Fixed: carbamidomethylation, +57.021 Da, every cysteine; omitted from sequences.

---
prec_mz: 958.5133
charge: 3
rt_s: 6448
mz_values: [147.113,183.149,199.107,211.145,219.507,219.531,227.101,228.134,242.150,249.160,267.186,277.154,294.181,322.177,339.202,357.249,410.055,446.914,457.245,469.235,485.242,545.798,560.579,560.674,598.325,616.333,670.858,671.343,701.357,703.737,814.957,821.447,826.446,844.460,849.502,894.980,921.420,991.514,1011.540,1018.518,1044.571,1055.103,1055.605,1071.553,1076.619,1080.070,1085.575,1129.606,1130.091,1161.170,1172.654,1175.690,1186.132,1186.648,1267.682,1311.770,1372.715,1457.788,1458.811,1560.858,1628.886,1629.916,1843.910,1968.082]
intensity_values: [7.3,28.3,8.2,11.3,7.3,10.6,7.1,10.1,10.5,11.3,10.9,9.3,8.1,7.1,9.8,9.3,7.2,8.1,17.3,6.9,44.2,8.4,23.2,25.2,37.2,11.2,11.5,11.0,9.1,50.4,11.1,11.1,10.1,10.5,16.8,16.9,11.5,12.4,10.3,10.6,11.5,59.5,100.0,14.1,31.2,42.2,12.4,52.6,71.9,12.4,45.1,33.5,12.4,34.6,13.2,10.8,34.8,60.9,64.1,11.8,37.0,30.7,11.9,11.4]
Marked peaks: 147.113 = y(1); 199.107 = a(2); 227.101 = b(2); 228.134 = internal GGI; 322.177 = b(3)-H2O; 485.242 = b(4)-H2O; 598.325 = b(5)-H2O; 616.333 = b(5); 814.957 = y(15)(2+); 826.446 = b(7)-H2O; 844.460 = b(7); 849.502 = y(7); 894.980 = y(16)(2+); 1071.553 = y(19)-NH3(2+); 1076.619 = y(10); 1080.070 = y(19)(2+); 1085.575 = b(9); 1129.606 = y(20)(2+); 1175.690 = y(11); 1186.132 = y(21)(2+); 1267.682 = y(22)(2+); 1628.886 = y(15)
Peptide call: EPIYLVEIQCPEQVVGGIYGVLNRK
Match confidence: 0.99
Molecular formula: C130H209N33O38S; Calculated monoisotopic mass: 2872.5157 Da; Precursor error: +0.8 ppm; Intensity explained: 32%; Cleavages seen: 12 of 24; Source protein: Elongation factor 2 (EEF2, P13639); Organism: Homo sapiens; Measured neutral mass: 2872.518 Da

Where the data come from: The origin of the sample is Homo sapiens. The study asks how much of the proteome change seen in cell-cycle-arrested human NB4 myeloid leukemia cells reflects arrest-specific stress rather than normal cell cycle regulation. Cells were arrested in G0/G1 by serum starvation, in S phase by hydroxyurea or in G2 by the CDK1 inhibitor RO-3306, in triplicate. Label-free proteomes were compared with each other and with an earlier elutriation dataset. Recorded for this sample: strain: NB4; material: cells; medium: RPMI-1640; method: label-free nanoLC-MS/MS, Q Exactive, Top10 HCD. The spectra were recorded with HCD fragmentation.